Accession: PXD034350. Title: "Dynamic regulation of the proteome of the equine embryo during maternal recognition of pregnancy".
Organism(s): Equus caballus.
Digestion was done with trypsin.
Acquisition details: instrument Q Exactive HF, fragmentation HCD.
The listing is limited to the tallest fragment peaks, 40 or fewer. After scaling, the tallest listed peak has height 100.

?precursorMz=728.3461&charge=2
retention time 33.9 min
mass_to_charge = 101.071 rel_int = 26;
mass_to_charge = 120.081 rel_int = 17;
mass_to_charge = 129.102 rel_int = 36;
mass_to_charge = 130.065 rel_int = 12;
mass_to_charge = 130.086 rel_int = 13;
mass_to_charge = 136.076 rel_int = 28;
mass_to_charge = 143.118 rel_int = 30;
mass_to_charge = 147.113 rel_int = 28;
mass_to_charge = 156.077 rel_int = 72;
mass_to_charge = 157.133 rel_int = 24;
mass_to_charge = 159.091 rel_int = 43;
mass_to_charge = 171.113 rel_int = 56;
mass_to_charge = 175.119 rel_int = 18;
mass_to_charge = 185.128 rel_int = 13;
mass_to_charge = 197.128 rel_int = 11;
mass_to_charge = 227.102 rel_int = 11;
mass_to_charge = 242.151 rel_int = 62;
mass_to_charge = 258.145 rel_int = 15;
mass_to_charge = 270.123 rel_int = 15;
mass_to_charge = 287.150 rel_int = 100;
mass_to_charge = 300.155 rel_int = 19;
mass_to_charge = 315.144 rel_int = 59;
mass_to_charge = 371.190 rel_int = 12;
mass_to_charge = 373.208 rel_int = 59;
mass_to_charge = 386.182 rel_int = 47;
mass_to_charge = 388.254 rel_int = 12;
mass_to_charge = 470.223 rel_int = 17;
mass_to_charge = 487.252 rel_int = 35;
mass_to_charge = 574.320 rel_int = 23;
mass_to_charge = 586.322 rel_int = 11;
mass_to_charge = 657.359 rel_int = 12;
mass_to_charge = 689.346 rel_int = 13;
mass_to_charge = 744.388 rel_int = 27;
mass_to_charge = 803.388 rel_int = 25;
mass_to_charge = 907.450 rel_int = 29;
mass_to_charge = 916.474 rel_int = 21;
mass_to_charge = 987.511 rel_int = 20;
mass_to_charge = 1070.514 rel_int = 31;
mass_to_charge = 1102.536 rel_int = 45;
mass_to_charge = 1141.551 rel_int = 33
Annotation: 147.11 -> y1 +K, 373.21 -> y3 +PE, 487.25 -> y4 +N, 586.32 -> y5 +V, 657.36 -> y6 +A, 744.39 -> y7 +S, 907.45 -> y8 +Y, 1070.51 -> y9 +Y, 1141.55 -> y10 +A, 315.14 -> b2 +(+57.02)-AW, 386.18 -> b3 +A, 129.10 -> y1-H2O, 130.09 -> y1-NH3, 258.15 -> y2-H2O, 470.22 -> y4-NH3, 101.07 -> a1, 287.15 -> a2, 143.12 -> int. AV-CO, 171.11 -> int. AV, 227.10 -> int. PE, 136.08 -> imm. Y, 159.09 -> imm. W
Hits:
#1 (+57.02)-AWAYYSAVNPEK - 70%